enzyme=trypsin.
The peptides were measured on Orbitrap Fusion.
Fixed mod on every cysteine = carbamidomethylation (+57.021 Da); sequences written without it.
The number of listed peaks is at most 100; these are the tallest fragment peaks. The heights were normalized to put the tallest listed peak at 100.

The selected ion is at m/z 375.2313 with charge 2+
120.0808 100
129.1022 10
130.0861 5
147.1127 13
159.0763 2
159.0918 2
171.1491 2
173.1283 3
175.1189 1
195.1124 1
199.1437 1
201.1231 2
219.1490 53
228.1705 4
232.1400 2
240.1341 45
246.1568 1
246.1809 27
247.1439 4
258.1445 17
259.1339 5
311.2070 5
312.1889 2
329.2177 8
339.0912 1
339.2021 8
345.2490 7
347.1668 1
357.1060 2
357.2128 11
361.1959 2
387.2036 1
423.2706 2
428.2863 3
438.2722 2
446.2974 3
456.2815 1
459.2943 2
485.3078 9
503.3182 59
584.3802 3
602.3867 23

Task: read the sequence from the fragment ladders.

The neutral mass of the precursor (m/z 375.2313, 2+) is 748.448 Da.

y series, reading in from the C-terminus, initial value water plus a proton (19.018):
y1 147.1127: +128.0949 = K
y2 246.1809: +99.0682 = V
y3 345.2490: +99.0681 = V
y4 446.2974: +101.0484 = T
y5 503.3182: +57.0208 = G
y6 602.3867: +99.0685 = V
Beyond the last y ion, up to the whole peptide (MH+): 147.07 = F

Spectrum assigned to FVGTVVK (calc. 748.448 Da).

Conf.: 99%
Peak labels: immonium F = 120.0808 | y1-H2O = 129.1022 | y1-NH3 = 130.0861 | y1 = 147.1127 | int. GT = 159.0763 | int. VV-CO = 171.1491 | int. TV-CO = 173.1283 | int. VV = 199.1437 | int. TV = 201.1231 | a2 = 219.1490 | y2-H2O = 228.1705 | int. VGT-H2O = 240.1341 | y2 = 246.1809 | b2 = 247.1439 | int. VGT = 258.1445 | y3 = 345.2490 | int. VGTV = 357.2128 | b4-H2O = 387.2036 | y4-H2O = 428.2863 | y4 = 446.2974 | y5-H2O = 485.3078 | y5 = 503.3182 | y6-H2O = 584.3802 | y6 = 602.3867